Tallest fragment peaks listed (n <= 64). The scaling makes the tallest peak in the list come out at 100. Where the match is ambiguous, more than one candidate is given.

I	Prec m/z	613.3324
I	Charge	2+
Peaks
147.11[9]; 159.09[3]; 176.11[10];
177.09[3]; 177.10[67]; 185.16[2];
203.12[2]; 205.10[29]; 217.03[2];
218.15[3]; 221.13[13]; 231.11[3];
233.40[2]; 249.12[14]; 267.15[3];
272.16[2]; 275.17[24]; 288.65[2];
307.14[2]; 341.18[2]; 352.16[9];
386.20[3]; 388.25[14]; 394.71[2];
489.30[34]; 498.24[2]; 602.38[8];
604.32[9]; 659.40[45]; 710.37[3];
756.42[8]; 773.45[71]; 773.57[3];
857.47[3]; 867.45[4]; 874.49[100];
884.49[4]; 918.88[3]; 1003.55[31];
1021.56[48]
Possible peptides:
* GFFTNGLTLGAK	99%
Modifications: none
Elemental formula: C57H88N14O16
Theoretical neutral mass: 1224.6503 Da
Share of listed intensity explained: 91%
Bond coverage: 10 of 11
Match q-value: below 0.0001
From protein: Profilin-2 (PFN2, P35080)
Species: Homo sapiens
Matched peaks:
m/z 147.11: y1
m/z 177.10: a2
m/z 205.10: b2
m/z 218.15: y2
m/z 221.13: int(FT-CO)
m/z 231.11: int(FT-H2O)
m/z 249.12: int(FT)
m/z 272.16: int(GLT)
m/z 275.17: y3
m/z 352.16: b3
m/z 386.20: int(TNGL)
m/z 388.25: y4
m/z 489.30: y5
m/z 602.38: y6
m/z 604.32: parent-H2O 2+
m/z 659.40: y7
m/z 756.42: y8-NH3
m/z 773.45: y8
m/z 857.47: y9-NH3
m/z 874.49: y9
m/z 1003.55: y10-H2O
m/z 1021.56: y10

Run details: This sample is of Homo sapiens origin. Conditions of this sample: strain: HCT116; material: cells; treatment: doxorubicin and biotin; dose: doxorubicin 1 µM; biotin 50 µM; time: 24 h; medium: McCoy's 5A with dialyzed FBS; extract: streptavidin enrichment of biotinylated proteins. Proteolysis was carried out with trypsin. What were the spectra measured on? Q Exactive. Where isotope peaks gave a fragment's charge, it was converted to its singly charged m/z.